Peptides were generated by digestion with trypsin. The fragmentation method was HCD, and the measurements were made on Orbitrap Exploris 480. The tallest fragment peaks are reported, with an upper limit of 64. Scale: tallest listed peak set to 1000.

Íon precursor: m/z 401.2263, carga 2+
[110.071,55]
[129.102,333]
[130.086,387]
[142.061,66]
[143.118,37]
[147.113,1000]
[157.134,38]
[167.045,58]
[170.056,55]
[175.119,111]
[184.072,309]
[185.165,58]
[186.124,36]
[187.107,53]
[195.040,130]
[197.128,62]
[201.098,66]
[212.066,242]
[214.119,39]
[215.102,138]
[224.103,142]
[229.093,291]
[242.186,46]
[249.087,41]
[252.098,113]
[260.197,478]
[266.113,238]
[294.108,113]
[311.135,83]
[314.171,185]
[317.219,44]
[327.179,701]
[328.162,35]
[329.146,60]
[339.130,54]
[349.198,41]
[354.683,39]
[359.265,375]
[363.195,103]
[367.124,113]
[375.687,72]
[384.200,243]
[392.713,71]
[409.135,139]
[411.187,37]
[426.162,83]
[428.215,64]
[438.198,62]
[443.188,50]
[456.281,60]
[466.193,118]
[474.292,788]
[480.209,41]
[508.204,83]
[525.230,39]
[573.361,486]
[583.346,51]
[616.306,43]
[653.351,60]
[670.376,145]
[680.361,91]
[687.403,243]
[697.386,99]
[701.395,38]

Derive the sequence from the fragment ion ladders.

The 2+ precursor at m/z 401.2263 corresponds to a neutral mass of 800.438 Da.

Here is the y series, read from the C-terminus and starting from water plus a proton (19.018):
y1 147.113: +128.095 = K
y2 260.197: +113.084 = L/I
y3 359.265: +99.068 = V
y4 474.292: +115.027 = D
y5 573.361: +99.069 = V
y6 687.403: +114.042 = N
Gap from the last y ion to MH+: 114.04 = N

b ladder (N-terminus first), start = proton (1.007):
b2 229.093: +228.086 = a gap that fits M + P, or N + N (order open)
b3 328.162: +99.069 = V
b4 443.188: +115.026 = D
Going from the last b ion to the whole peptide (MH+ minus water): 340.25 = an unread stretch

For the matched peptide, NNVDVIK, the calculated mass is 800.439 Da. The mass differences alone cannot distinguish L from I.

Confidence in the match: high
Annotated peaks: 147.113 [y1] | 260.197 [y2] | 359.265 [y3] | 474.292 [y4] | 573.361 [y5] | 687.403 [y6] | 229.093 [b2] | 328.162 [b3] | 443.188 [b4] | 129.102 [y1-18] | 130.086 [y1-17] | 242.186 [y2-18] | 456.281 [y4-18] | 670.376 [y6-17] | 212.066 [b2-17] | 311.135 [b3-17] | 426.162 [b4-17] | 525.230 [b5-17] | 201.098 [a2] | 392.713 [p-17(2+)] | 186.124 [internal-NV-28] | 187.107 [internal-VD-28] | 214.119 [internal-NV] | 215.102 [internal-VD] | 314.171 [internal-VDV] | 329.146 [internal-NVD] | 428.215 [internal-NVDV]